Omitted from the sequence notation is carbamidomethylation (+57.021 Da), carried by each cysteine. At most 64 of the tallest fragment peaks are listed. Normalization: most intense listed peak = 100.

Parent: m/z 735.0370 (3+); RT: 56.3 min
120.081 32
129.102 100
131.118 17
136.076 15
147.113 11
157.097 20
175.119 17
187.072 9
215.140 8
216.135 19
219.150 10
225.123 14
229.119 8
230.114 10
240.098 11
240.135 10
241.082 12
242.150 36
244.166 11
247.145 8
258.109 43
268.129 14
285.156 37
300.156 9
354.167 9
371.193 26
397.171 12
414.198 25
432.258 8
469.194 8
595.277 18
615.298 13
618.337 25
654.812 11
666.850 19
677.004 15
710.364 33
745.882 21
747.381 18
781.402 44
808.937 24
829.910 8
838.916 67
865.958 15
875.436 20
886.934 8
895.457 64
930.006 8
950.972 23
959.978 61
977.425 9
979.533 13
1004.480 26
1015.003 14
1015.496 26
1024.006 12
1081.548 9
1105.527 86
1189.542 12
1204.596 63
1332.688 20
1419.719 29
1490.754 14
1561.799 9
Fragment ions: 147.113 (y1) | 432.258 (y3) | 618.337 (y4) | 747.381 (y5) | 875.436 (y6) | 1004.480 (y7) | 1105.527 (y8) | 1204.596 (y9) | 1332.688 (y10) | 666.850 (y10^2) | 1419.719 (y11) | 710.364 (y11^2) | 1490.754 (y12) | 745.882 (y12^2) | 1561.799 (y13) | 781.402 (y13^2) | 838.916 (y14^2) | 895.457 (y15^2) | 959.978 (y16^2) | 1024.006 (y17^2) | 157.097 (b1) | 285.156 (b2) | 414.198 (b3) | 829.910 (y14-H2O^2) | 950.972 (y16-H2O^2) | 1015.003 (y17-H2O^2) | 1015.496 (y17-NH3^2) | 268.129 (b2-NH3) | 397.171 (b3-NH3) | 1081.548 (b10-NH3) | 129.102 (a1) | 187.072 (internal-DA) | 216.135 (internal-SK) | 229.119 (internal-LD) | 230.114 (internal-AAS) | 240.098 (internal-QE-H2O) | 258.109 (internal-QE) | 300.156 (internal-LDA) | 371.193 (internal-QEL)
Assignment: (carb)-LQELDAASKVTEQEWREK
Confidence in the match: very strong
Calculated mass: 2202.0917 Da
Bond coverage: 16 of 17
Taxon: Homo sapiens

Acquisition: Sample: Homo sapiens. Sample details: clinical group: histologically normal; time: adult; material: natural killer cells; extract: basic reversed-phase peptide fractionation; method: basic reversed-phase fractionation, LTQ Orbitrap Elite; fraction: 27. Protein digestion was performed with trypsin. Fragmentation: HCD.